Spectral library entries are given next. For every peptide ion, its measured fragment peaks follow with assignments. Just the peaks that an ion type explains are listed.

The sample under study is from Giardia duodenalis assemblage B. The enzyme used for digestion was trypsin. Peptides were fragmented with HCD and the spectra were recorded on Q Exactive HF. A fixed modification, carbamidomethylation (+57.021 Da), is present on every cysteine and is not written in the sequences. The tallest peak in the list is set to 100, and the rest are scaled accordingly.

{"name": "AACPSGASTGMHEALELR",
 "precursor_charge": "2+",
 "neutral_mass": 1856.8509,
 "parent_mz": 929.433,
 "peaks": [[133.043, 100, "imm C(cam)"], [143.082, 9, "b2"], [175.119, 18, "y1"], [185.092, 4, "int(PS)"], [224.102, 3, "int(PSG-H2O)"], [232.076, 3, "int(AC)"], [242.113, 8, "int(PSG)"], [258.089, 4, "int(CP)"], [275.117, 12, "a3"], [288.203, 37, "y2"], [303.111, 47, "b3"], [313.150, 17, "int(PSGA)"], [327.112, 4, "int(CPS-H2O)"], [345.122, 9, "int(CPS)"], [400.180, 5, "int(PSGAS)"], [417.245, 14, "y3"], [530.330, 8, "y4"], [544.220, 6, "b6"], [601.367, 23, "y5"], [615.256, 9, "b7"], [622.307, 3, "y11^2"], [686.337, 11, "y13^2"], [720.848, 5, "y14-H2O^2"], [729.852, 9, "y14^2"], [730.411, 19, "y6"], [769.371, 10, "y15-H2O^2"], [778.379, 92, "y15^2"], [849.389, 8, "y16-H2O^2"], [849.884, 13, "y16-NH3^2"], [858.395, 31, "y16^2"], [867.469, 29, "y7"], [920.427, 4, "prec-H2O^2"], [998.508, 9, "y8"], [1055.528, 35, "y9"], [1128.453, 4, "b12"], [1156.577, 29, "y10"], [1243.608, 57, "y11"], [1314.646, 17, "y12"], [1371.666, 28, "y13"], [1458.697, 20, "y14"], [1537.745, 5, "y15-H2O"], [1538.722, 5, "y15-NH3"], [1555.752, 81, "y15"], [1570.652, 5, "b16"]]}
Confidence: 0.99